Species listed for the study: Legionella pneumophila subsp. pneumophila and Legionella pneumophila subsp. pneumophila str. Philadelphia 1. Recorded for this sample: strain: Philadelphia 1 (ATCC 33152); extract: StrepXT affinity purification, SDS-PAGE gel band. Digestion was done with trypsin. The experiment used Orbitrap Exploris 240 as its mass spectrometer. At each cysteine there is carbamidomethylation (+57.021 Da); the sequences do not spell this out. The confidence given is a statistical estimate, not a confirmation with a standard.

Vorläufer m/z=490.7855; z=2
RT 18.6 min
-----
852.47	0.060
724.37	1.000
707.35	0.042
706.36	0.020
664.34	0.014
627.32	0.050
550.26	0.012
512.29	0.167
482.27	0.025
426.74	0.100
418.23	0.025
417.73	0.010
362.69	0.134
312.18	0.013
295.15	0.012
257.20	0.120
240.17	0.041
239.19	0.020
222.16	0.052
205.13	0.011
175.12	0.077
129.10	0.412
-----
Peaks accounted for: y1 175.12, y2 312.18, y4 512.29, y5 627.32, y6 724.37, y6(2+) 362.69, y7 852.47, y7(2+) 426.74, b2 257.20, y2-17 295.15, y6-18 706.36, y6-17 707.35, y7-18(2+) 417.73, y7-17(2+) 418.23, b2-18 239.19, b2-17 240.17, prec-17(2+) 482.27, int. PDSIH 550.26
Peptide: KKPDSIHR
Confidence: 0.50
Alternative assignments: KKPDSLHR (0.50)
The I/L forms fit the peaks equally well.